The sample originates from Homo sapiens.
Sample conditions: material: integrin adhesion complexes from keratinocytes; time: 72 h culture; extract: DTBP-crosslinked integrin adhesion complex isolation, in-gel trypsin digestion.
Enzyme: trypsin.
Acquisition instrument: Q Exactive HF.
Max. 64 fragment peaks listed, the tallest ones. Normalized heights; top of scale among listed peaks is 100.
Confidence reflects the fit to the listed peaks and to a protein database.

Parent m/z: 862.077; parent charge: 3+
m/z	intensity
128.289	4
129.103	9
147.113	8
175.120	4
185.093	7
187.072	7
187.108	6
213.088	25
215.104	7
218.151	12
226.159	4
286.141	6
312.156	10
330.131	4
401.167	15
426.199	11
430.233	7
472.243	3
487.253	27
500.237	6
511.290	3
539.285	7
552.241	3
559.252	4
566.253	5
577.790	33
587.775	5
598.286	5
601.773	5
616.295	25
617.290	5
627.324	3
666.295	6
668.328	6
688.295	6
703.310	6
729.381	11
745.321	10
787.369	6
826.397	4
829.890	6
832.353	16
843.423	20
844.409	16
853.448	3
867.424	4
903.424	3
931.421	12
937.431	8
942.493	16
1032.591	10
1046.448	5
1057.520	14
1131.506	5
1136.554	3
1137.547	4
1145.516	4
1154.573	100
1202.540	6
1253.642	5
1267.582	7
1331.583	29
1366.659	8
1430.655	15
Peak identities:
y11: 1154.573
y11++: 577.790
b13: 1331.583
y5: 487.253
y6: 616.295
int PD: 213.088
y8: 843.423
y9: 942.493
b4: 401.167
b14: 1430.655
y10: 1057.520
y2: 218.151
int PDVN: 426.199
y7: 729.381
int VPD: 312.156
y1-H2O: 129.103
y1: 147.113
b14-CH4SO: 1366.659
b13-CH4SO: 1267.582
b2: 187.072
int PD-CO: 185.093
int PDVNI: 539.285
int DV: 215.104
y4: 430.233
b12: 1202.540
int PKM(ox)DAE: 688.295
b5: 500.237
int PDVNIE: 668.328
b13++: 666.295
b3: 286.141
int VS: 187.108
b11++: 566.253
y12: 1253.642
y6-H2O: 598.286
b11: 1131.506
b12++: 601.773
y8-NH3: 826.397
int DVD: 330.131
y11-NH3: 1137.547
y11-H2O: 1136.554
a5: 472.243
y12++: 627.324
Best hit: ADVDVSGPKM(ox)DAEVPDVNIEGPDAK
Certainty: 99%
PTMs: oxidation on M10 | Molecular formula: C108H174N28O43S | Calculated mass: 2583.2010 Da | Intensity explained: 78% | Bonds covered: 17 of 24 | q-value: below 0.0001 | Observed mass: 2583.209 Da | Residues whose order the peaks leave open: A1-D2, S6-D11, P22-D23